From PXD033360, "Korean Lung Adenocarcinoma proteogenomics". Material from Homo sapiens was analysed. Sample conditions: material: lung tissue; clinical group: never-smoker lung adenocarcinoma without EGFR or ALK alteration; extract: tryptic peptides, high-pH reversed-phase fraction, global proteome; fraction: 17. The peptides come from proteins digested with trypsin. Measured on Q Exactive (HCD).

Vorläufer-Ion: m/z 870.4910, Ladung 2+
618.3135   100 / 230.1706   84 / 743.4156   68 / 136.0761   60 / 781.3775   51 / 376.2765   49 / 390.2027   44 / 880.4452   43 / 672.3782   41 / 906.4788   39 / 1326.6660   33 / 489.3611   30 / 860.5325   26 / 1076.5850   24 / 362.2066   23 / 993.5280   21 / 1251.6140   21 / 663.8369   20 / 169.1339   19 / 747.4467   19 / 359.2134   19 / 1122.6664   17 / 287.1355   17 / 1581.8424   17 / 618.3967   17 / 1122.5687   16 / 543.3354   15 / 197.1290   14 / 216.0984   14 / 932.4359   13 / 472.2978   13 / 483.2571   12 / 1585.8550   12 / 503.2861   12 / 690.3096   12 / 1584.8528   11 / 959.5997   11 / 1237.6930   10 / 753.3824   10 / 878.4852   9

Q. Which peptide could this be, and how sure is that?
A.
#1 (+229.16)-C(+57.02)LDYVLEELK(+229.16): 0.90

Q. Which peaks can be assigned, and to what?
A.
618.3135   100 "b3+" / 230.1706   84 "cleaved tag" / 743.4156   68 "?" / 136.0761   60 "Imm-Y" / 781.3775   51 "b4+" / 376.2765   49 "y1+" / 390.2027   44 "b1+" / 880.4452   43 "b5+" / 672.3782   41 "?" / 906.4788   39 "?" / 1326.6660   33 "?" / 489.3611   30 "y2+" / 860.5325   26 "y5+" / 1076.5850   24 "?" / 362.2066   23 "a1+" / 993.5280   21 "b6+" / 1251.6140   21 "b8+" / 663.8369   20 "?" / 169.1339   19 "?" / 747.4467   19 "y4+" / 359.2134   19 "?" / 1122.6664   17 "y7+" / 287.1355   17 "?" / 1581.8424   17 "?" / 618.3967   17 "?" / 1122.5687   16 "b7+" / 543.3354   15 "?" / 197.1290   14 "?" / 216.0984   14 "?" / 932.4359   13 "?" / 472.2978   13 "?" / 483.2571   12 "?" / 1585.8550   12 "?" / 503.2861   12 "b2+" / 690.3096   12 "?" / 1584.8528   11 "?" / 959.5997   11 "y6+" / 1237.6930   10 "y8+" / 753.3824   10 "a4+" / 878.4852   9 "?"

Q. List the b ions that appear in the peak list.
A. b1, b2, b3, b4, b5, b6, b7 and b8.